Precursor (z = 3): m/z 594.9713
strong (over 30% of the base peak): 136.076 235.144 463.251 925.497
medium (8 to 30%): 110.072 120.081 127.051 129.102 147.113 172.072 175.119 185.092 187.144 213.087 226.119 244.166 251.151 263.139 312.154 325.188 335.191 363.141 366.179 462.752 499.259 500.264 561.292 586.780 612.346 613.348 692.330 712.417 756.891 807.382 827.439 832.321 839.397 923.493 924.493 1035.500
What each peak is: Imm-H (110.072); b2+ (172.072); y1+ (175.119); y10++ (586.780); y13++ (756.891); y7+ (807.382); y9+ (1035.500)
Peptide candidates:
#1 GNVVQLHDLSSETIDR, probability 0.90
Modified residues: none
Formula: C74H123N23O28
Precursor mass error: +0.7 ppm
Share of listed intensity explained: 14%
Bond coverage: 6 of 15
Protein match: Protein transport protein SEC23 (SEC23, P15303)
Taxon: Saccharomyces cerevisiae
Observed mass: 1781.892 Da
Cleavage: one end was not made by the enzyme
Order not fixed by the main ion series: G1-N2, V4-L6, D8-L9, S10-D15

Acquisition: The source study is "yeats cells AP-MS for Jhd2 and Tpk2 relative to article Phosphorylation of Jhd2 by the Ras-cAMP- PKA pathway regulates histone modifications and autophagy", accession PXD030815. The material is from Saccharomyces cerevisiae. The proteins had been digested by trypsin. The mass spectrometer used was Q Exactive HF, with HCD as the fragmentation method.